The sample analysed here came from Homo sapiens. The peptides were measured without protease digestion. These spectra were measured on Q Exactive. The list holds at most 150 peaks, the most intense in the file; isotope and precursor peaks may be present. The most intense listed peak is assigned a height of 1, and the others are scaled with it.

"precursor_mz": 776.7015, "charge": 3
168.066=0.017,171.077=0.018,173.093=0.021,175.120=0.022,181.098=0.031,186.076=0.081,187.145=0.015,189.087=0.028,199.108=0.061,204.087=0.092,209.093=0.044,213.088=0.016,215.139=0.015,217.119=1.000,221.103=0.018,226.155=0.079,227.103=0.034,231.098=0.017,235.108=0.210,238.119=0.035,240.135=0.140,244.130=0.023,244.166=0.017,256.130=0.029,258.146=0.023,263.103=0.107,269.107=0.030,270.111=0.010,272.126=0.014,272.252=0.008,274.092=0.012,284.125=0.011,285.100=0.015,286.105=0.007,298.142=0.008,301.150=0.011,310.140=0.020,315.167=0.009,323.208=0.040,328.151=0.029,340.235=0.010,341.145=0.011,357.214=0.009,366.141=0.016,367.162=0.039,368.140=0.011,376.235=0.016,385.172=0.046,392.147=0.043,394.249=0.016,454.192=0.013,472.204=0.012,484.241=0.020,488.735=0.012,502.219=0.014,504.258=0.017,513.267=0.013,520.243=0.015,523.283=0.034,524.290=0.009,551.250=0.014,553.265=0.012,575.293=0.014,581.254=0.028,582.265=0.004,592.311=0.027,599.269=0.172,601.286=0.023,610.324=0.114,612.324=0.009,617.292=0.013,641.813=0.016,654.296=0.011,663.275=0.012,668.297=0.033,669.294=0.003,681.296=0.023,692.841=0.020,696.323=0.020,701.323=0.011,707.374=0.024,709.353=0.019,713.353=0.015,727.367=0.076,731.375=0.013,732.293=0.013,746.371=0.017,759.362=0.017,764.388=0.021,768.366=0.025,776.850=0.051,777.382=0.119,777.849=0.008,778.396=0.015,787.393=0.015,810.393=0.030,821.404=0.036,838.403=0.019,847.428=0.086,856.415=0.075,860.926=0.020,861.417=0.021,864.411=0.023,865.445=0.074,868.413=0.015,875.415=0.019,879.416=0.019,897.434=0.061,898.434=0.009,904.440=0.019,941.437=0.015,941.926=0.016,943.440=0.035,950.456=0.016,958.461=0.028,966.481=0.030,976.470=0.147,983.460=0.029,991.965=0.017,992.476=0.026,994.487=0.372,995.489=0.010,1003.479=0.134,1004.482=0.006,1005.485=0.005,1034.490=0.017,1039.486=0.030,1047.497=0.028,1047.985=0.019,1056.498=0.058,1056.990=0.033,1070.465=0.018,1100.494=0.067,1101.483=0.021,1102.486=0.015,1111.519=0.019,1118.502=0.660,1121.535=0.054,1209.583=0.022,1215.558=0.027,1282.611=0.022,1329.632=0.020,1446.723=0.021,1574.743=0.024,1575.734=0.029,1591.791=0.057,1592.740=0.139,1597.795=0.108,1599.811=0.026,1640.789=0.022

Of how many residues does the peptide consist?
Its length is 21 residues.

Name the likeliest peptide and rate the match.
DFEKPKEEDPPKAESPGTEPT (prob. 99%)

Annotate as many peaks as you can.
199.108 (y2-H2O), 209.093 (internal-EP-H2O), 213.088 (internal-DP), 217.119 (y2), 226.155 (internal-KP), 227.103 (internal-EP), 231.098 (internal-TE), 235.108 (a2), 238.119 (internal-PGT-H2O), 240.135 (internal-EK-H2O), 256.130 (internal-PGT), 258.146 (internal-EK), 263.103 (b2), 310.140 (internal-DPP), 323.208 (internal-PPK), 328.151 (y3-H2O), 385.172 (internal-AESP), 392.147 (b3), 394.249 (internal-PPKA), 484.241 (internal-PKEE), 502.219 (internal-KEED), 513.267 (internal-PKAES), 520.243 (b4), 551.250 (b9-NH3^2), 599.269 (b10-H2O^2), 601.286 (y6), 610.324 (internal-PPKAES), 617.292 (b5), 696.323 (internal-PKEEDP), 856.415 (y16^2), 864.411 (b15^2), 983.460 (b18-NH3^2), 991.965 (b18^2), 1003.479 (b8), 1004.482 (b8+i), 1005.485 (b8+2i), 1047.497 (b19-H2O^2), 1047.985 (b19-NH3^2), 1056.498 (b19^2), 1100.494 (b9-H2O), 1101.483 (b9-NH3), 1102.486 (b9-NH3+i), 1118.502 (b9), 1215.558 (b10), 1640.789 (b14)

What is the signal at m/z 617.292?
That peak, m/z 617.292, is b5: the first 5 residues (DFEKP), charge 1+.